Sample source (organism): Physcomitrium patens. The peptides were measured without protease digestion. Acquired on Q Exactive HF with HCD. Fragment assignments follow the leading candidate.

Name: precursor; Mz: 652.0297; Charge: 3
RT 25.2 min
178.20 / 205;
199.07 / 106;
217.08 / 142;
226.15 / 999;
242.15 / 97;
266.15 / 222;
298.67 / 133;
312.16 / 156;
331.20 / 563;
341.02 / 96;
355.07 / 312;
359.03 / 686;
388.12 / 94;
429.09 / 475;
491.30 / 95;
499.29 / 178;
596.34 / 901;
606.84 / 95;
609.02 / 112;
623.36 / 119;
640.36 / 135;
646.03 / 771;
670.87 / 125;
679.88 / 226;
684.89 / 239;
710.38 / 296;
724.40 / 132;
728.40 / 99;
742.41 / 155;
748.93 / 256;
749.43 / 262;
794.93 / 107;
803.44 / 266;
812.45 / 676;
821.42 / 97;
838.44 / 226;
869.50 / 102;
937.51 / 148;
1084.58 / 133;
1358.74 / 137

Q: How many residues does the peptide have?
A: A total of 18 residues.

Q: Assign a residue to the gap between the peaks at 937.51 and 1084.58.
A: The match is phenylalanine (F): gap 147.07, residue mass 147.07.

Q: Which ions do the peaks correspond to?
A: 331.20 = y3 | 499.29 = y5 | 596.34 = y6 | 298.67 = y6++ | 710.38 = y7 | 838.44 = y8 | 937.51 = y9 | 1084.58 = y10 | 606.84 = y11++ | 684.89 = y13++ | 748.93 = y14++ | 869.50 = y16++ | 609.02 = y17+++ | 217.08 = b2 | 742.41 = b7 | 1358.74 = b12 | 679.88 = b12++ | 728.40 = b13++ | 812.45 = b15++ | 821.42 = y8-NH3 | 199.07 = b2-H2O | 312.16 = b3-H2O | 724.40 = b7-H2O | 670.87 = b12-H2O++ | 803.44 = b15-H2O++ | 646.03 = prec-H2O+++ | 226.15 = int(PK) | 242.15 = int(IQ) | 266.15 = int(PPA) | 491.30 = int(PPAPK) | 749.43 = y14++ iso1

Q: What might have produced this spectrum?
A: ESIQKGVKFVQNPPAPKS
How sure: near certain, 99%